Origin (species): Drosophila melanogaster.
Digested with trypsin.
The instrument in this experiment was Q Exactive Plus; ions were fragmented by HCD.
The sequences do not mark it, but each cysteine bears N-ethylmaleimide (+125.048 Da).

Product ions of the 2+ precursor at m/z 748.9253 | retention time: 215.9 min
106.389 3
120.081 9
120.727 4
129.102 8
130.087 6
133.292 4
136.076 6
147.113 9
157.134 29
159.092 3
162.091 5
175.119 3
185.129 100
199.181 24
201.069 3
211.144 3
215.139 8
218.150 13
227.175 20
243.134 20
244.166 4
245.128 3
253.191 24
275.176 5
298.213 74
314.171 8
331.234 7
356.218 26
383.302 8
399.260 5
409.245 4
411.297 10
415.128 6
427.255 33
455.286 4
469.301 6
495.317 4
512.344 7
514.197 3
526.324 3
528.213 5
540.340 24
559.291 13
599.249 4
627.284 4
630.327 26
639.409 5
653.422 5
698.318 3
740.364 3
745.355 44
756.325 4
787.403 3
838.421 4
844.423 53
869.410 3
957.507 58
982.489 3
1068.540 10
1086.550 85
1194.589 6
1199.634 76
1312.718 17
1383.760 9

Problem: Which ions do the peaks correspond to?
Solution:
147.11 y1+
218.15 y2+
331.23 y3+
559.29 y4+
630.33 y5+
745.36 y6+
844.42 y7+
957.51 y8+
1086.55 y9+
1199.63 y10+
1312.72 y11+
1383.76 y12+
185.13 b2+
298.21 b3+
411.30 b4+
540.34 b5+
653.42 b6+
129.10 y1-H2O+
130.09 y1-NH3+
1068.54 y9-H2O+
157.13 a2+
383.30 a4+
512.34 a5+
199.18 IL-CO internal
215.14 LE-CO internal
227.18 IL internal
243.13 LE internal
356.22 ILE internal
415.13 DAC internal
427.26 AILE internal
455.29 LELV internal
469.30 ILEL internal
514.20 VDAC internal
528.21 DACI internal

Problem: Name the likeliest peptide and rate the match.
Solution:
* IAILELVDACIAK - 99%

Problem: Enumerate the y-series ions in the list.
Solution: y1, y2, y3, y4, y5, y6, y7, y8, y9, y10, y11 and y12.

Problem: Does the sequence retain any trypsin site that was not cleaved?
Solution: No.